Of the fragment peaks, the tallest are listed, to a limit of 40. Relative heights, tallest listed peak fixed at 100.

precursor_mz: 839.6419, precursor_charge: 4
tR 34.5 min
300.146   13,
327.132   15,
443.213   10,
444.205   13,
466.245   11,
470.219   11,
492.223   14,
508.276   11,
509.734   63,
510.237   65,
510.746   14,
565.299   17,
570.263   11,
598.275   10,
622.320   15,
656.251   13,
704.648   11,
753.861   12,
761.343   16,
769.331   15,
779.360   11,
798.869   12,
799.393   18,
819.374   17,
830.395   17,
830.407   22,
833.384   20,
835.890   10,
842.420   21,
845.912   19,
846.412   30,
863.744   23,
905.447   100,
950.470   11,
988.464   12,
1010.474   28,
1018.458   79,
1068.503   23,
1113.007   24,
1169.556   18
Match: YYEEAINETSKEHAPWYIIPADDKDMAR
How sure: probable
Modified residues: none; Precursor mass error: -3.5 ppm; Cleavages seen: 8 of 27; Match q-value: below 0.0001; Stretches of unproven order: E3-A5, N7-A14, P15-Y17, P20-K24, D25-R28
Fragment annotation: b2 = 327.132; int EEAI = 443.213; y4 = 492.223; y9++ = 509.734; y9++ 13C = 510.237; b5 = 656.251; b17+++ = 704.648; b6 = 769.331; y14++ = 845.912; y14++ 13C = 846.412; y26+++ = 1010.474; y9 = 1018.458; b18++ = 1113.007; b19++ = 1169.556

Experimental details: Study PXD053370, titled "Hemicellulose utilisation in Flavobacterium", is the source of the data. The sample was obtained from Flavobacterium sp. F52. Sample details: strain: DSM2064 (UW101); material: whole cells; medium: minimal A medium with glucose. Proteins were cut into peptides with trypsin. Instrument for these spectra: Orbitrap Fusion.